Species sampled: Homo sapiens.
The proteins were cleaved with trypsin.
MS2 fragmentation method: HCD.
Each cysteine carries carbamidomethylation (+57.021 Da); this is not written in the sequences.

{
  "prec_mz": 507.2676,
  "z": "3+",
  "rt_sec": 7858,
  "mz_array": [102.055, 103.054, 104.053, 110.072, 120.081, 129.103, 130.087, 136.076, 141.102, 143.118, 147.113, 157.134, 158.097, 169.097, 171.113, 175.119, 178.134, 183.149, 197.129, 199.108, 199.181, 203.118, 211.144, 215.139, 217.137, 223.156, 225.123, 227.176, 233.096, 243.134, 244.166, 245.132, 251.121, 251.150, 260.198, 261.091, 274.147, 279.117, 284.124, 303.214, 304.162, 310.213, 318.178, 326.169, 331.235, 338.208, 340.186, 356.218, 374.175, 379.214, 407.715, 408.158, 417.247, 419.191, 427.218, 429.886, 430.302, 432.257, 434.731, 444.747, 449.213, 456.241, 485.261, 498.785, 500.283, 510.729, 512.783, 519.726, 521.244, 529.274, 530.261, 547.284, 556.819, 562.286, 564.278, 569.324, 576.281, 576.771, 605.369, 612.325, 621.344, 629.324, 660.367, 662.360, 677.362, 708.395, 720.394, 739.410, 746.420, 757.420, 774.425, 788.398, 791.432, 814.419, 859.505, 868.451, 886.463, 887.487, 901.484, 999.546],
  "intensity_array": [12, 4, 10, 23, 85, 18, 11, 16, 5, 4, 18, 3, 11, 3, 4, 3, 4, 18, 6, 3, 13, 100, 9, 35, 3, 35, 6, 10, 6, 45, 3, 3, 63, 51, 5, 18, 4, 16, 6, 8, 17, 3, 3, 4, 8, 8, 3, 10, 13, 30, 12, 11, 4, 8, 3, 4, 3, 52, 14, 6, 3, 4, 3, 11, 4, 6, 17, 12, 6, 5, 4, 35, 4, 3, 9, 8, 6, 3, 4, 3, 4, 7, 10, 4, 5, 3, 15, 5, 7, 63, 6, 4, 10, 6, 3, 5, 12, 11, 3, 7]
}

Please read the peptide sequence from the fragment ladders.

Since the precursor at m/z 507.2676 has charge 3+, its neutral mass is 1518.781 Da.

y ions, from the C-terminus, starting at water plus a proton (19.018):
y1 147.113: +128.095 = K
y2 303.214: +156.101 = R
y3 432.257: +129.043 = E
y4 547.284: +115.027 = possibly D
y5 660.367: +113.083 = L/I
y6 757.420: +97.053 = P
y7 886.463: +129.043 = E
y8 999.546: +113.083 = L/I
Taking the last y ion from MH+ leaves 520.24 = an unread stretch

Series: b; read from: N-terminus; start: a proton (1.007):
b2 279.117: +278.110 = a gap that fits D + Y, or F + M (order open)
b3 408.158: +129.041 = E
b4 521.244: +113.086 = L/I

Sequence with mass gaps: {278.110}ELLEPL{115.027}ERK. Mass does not tell L from I, so L stands for either.

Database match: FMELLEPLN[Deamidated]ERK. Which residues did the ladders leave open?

FM weighs 278.109, for the gap of 278.110.
N[Deamidated] weighs 115.027, for the gap of 115.027.
The peptide's calculated mass is 1518.775 Da.

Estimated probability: 99%
Peak annotations:
immonium E: 102.055
immonium M: 104.053
immonium F: 120.081
y1-H2O: 129.103
y1-NH3: 130.087
y1: 147.113
a2: 251.121
y4++: 274.147
b2: 279.117
y2: 303.214
PLN[Deamidated] internal: 326.169
ELL-H2O internal: 338.208
LEP internal: 340.186
ELL internal: 356.218
MEL internal: 374.175
y6++: 379.214
b3: 408.158
y3: 432.257
y7-H2O++: 434.731
ELLE internal: 485.261
b4: 521.244
y4-H2O: 529.274
y4-NH3: 530.261
y4: 547.284
y9++: 556.819
y10++: 621.344
y5: 660.367
y6-H2O: 739.410
y6: 757.420
y7-H2O: 868.451
y7: 886.463
y8: 999.546